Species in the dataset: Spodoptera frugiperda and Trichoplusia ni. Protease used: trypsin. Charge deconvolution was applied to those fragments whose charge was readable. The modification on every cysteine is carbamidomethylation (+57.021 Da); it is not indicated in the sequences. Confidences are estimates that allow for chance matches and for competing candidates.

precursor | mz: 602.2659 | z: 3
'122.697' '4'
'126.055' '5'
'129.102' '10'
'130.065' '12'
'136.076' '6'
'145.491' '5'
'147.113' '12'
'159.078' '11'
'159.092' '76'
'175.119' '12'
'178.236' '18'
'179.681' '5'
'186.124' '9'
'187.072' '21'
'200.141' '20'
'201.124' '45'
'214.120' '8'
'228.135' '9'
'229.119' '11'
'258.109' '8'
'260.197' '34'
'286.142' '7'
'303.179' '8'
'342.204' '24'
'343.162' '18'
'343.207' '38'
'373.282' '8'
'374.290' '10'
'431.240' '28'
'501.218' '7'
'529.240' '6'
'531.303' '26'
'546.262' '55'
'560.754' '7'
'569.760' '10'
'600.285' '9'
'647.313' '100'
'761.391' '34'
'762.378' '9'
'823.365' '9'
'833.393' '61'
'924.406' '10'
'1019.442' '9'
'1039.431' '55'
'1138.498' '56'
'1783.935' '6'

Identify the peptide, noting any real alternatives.
VGEWGAGEGEWTDQQR, 0.99

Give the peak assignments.
a2 at 129.102, int(GE-CO) at 159.078, Imm-W at 159.092, y1 at 175.119, int(GE) at 187.072, int(AGE) at 258.109, b3 at 286.142, y2 at 303.179, y3 at 431.240, y8-H2O^2 at 501.218, b5 at 529.240, y4 at 546.262, b6 at 600.285, y5 at 647.313, y6 at 833.393, y8 at 1019.442

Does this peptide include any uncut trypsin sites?
No.